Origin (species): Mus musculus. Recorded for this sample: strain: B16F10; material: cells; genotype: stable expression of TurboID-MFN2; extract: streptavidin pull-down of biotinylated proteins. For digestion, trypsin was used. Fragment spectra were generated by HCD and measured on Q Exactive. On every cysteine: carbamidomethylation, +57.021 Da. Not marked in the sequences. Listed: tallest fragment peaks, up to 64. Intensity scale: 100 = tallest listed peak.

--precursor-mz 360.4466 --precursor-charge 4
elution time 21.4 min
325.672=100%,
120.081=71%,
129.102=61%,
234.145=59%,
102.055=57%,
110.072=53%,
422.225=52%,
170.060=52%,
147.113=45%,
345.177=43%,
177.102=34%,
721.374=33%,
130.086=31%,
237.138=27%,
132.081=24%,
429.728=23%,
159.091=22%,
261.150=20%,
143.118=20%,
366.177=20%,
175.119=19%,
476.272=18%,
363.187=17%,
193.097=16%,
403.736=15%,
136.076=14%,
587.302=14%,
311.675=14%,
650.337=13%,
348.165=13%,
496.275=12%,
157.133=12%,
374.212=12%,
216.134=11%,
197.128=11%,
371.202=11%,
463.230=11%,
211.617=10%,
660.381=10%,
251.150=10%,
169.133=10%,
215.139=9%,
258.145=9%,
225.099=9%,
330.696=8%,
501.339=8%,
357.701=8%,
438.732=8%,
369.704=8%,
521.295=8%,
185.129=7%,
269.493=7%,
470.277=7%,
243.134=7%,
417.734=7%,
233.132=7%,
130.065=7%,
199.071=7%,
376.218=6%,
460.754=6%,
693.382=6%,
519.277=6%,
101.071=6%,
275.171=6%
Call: RQHVEAIELESK [0.99]
Mods: none | Molecular formula: C61H103N19O21 | Precursor mass error: -0.2 ppm | Explained intensity: 57% | Bond coverage: 9 of 11
Interpreted peaks: 325.67 (b5++), 129.10 (y1-H2O), 234.15 (y2), 102.06 (imm E), 110.07 (imm H), 422.23 (b3), 147.11 (y1), 345.18 (y3-H2O), 721.37 (b6), 130.09 (y1-NH3), 261.15 (b4++), 366.18 (internal HVE), 476.27 (y4), 363.19 (y3), 587.30 (y5-H2O), 650.34 (b5), 348.17 (internal HVE-H2O), 157.13 (internal AI-CO), 216.13 (y2-H2O), 211.62 (b3++), 215.14 (internal IE-CO), 521.30 (b4), 185.13 (internal AI), 243.13 (internal IE), 417.73 (b7++), 693.38 (a6), 101.07 (imm Q)